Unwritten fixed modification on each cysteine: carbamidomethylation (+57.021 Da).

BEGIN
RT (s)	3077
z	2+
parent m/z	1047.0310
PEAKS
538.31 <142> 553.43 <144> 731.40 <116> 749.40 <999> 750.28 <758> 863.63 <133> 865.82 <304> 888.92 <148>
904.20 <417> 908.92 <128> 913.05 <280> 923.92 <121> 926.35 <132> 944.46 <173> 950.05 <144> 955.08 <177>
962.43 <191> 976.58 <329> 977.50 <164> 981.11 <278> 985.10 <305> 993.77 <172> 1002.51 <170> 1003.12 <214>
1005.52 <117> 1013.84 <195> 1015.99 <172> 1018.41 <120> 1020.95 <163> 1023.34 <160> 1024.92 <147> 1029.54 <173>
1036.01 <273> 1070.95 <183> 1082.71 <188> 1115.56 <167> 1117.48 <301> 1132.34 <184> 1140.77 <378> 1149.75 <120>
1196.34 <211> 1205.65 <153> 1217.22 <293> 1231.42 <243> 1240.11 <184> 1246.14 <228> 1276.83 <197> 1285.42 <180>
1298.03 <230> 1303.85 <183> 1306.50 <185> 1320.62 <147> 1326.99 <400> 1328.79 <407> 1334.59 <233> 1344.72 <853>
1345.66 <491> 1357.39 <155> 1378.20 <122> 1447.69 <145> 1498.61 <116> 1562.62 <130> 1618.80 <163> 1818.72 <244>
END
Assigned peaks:
y7	749.40
y9	976.58
b9	1117.48
b10	1231.42
b11	1344.72
b15	1818.72
y7-H2O	731.40
y9+i	977.50
b11+i	1345.66
Best hit: FLEQELEDINIPDVYGAK
Posterior probability: 0.60

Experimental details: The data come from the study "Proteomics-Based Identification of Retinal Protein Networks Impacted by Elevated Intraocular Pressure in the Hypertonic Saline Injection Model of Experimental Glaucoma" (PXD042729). The sample is from Rattus norvegicus. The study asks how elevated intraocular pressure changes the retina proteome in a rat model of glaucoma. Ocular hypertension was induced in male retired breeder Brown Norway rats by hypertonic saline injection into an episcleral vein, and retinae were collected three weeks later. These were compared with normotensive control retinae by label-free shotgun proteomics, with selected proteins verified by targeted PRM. Conditions of this sample: strain: Brown Norway; material: retina. The proteins were cleaved with trypsin. The spectra were recorded on LTQ Orbitrap Velos. Fragment masses are of low resolution, good to about 0.5 m/z.